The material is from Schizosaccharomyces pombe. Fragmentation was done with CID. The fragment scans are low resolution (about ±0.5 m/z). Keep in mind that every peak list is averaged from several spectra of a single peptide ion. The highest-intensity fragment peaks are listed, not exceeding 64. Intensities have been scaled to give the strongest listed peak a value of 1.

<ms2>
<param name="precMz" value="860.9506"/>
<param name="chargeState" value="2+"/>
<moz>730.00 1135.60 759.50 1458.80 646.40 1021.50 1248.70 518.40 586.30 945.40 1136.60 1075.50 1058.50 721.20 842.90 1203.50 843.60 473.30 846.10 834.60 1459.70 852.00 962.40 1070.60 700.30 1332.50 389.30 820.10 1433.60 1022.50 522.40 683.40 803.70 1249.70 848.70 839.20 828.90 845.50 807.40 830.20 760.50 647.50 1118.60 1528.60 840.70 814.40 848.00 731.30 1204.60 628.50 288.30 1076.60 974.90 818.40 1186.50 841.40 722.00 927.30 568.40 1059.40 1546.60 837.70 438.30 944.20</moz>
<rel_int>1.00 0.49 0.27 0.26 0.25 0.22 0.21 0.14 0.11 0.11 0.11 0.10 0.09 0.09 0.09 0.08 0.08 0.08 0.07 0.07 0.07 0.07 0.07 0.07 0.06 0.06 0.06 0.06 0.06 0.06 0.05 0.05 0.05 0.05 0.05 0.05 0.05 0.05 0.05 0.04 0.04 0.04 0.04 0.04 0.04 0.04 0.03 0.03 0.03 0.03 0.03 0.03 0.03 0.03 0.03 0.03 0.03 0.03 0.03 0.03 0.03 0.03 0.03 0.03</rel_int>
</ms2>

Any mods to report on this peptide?
Yes, the peptide has oxidation on M2.

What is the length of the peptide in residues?
14 residues.

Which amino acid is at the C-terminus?
Arginine, R.

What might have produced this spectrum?
DM[Oxidation]PLLNYVIQETLR
Conf.: 0.99

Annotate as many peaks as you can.
288.30: y2 | 389.30: y3 | 518.40: y4 | 646.40: y5 | 759.50: y6 | 1021.50: y8 | 1135.60: y9 | 1248.70: y10 | 1458.80: y12 | 730.00: y12²⁺ | 473.30: b4 | 586.30: b5 | 700.30: b6 | 962.40: b8 | 1075.50: b9 | 1203.50: b10 | 1332.50: b11 | 1433.60: b12 | 1546.60: b13 | 841.40: y7-NH3 | 1118.60: y9-NH3 | 721.20: y12-H2O²⁺ | 683.40: b6-NH3 | 845.50: b7-H2O | 945.40: b8-NH3 | 1058.50: b9-NH3 | 1186.50: b10-NH3 | 852.00: precursor-H2O²⁺ | 647.50: y5+i | 760.50: y6+i | 1022.50: y8+i | 1059.40: b9-NH3+i | 1076.60: b9+i | 1136.60: y9+i | 1204.60: b10+i | 1249.70: y10+i | 1459.70: y12+i

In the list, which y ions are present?
y2, y3, y4, y5, y6, y8, y9, y10 and y12.

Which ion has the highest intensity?
Identity of m/z 730.00: y12²⁺ - the last 12 residues (PLLNYVIQETLR), charge 2+.

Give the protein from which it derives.
Lanosterol 14-alpha demethylase erg11 (erg11, Q09736), residues 335 to 348.

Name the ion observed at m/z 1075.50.
The m/z 1075.50 peak is b9, meaning the first 9 residues (DMPLLNYVI), charge 1+.